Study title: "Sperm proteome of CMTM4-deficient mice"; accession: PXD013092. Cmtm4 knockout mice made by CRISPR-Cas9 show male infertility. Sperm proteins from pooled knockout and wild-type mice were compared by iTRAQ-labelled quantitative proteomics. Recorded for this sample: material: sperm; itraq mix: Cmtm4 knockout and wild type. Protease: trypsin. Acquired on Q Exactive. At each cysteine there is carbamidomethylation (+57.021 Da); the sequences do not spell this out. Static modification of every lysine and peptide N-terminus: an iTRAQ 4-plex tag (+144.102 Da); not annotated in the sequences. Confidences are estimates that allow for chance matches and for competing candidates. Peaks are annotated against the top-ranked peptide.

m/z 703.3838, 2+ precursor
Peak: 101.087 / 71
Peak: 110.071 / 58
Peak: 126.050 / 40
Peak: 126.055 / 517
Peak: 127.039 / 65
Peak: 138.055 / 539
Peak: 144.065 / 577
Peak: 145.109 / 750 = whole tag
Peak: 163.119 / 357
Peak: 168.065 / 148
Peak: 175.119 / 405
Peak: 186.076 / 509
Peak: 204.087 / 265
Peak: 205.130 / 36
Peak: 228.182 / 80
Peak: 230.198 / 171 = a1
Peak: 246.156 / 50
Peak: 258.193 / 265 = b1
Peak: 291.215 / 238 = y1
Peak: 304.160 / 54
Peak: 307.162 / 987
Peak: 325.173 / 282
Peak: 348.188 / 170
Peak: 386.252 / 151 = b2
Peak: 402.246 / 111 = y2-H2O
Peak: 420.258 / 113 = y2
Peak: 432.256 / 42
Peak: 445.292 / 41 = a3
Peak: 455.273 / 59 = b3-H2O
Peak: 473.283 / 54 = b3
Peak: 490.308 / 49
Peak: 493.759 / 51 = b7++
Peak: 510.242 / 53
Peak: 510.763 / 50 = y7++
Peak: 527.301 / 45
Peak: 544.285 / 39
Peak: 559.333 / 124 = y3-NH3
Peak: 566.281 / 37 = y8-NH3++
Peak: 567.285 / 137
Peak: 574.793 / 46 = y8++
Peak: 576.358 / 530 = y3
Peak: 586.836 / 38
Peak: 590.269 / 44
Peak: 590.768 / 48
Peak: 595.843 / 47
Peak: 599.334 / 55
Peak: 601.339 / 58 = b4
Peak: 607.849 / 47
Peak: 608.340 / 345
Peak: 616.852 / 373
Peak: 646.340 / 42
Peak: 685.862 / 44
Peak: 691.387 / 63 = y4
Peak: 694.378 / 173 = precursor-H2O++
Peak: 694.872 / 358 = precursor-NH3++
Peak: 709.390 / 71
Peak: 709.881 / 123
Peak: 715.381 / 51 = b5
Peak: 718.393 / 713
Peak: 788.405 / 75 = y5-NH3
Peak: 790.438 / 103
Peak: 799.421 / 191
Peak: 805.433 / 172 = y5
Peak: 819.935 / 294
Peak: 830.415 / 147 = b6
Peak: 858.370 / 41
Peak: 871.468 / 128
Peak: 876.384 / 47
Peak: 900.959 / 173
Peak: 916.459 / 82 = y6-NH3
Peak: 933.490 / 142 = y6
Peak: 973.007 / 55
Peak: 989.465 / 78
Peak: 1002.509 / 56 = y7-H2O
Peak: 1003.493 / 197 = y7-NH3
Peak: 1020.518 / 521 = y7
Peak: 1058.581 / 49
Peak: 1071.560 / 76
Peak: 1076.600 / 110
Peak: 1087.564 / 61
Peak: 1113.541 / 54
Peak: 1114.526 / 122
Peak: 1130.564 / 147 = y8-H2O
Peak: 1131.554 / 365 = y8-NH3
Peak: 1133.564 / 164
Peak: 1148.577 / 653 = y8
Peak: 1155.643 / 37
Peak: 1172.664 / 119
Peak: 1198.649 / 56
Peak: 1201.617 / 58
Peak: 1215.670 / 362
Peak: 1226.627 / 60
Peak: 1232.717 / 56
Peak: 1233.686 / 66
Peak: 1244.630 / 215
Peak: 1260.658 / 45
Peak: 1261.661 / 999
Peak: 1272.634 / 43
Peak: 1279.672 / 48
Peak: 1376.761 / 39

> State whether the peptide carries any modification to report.
No, there is none to report.

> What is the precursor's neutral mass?
Mass (neutral) 1404.753 Da, computed as (m/z − 1.00728) × 2.

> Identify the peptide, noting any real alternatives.
IQSQNDREK (almost certain, 99%)

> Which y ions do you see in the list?
y1, y2, y3, y4, y5, y6, y7 and y8.

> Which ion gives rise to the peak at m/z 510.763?
The peak at m/z 510.763 belongs to y7++, i.e. the last 7 residues (SQNDREK), charge 2+.

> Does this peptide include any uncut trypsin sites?
Cleavage did not occur after R7; the total is 1.

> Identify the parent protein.
Leucine--tRNA ligase, cytoplasmic (Lars1, Q8BMJ2), residues 453 to 461.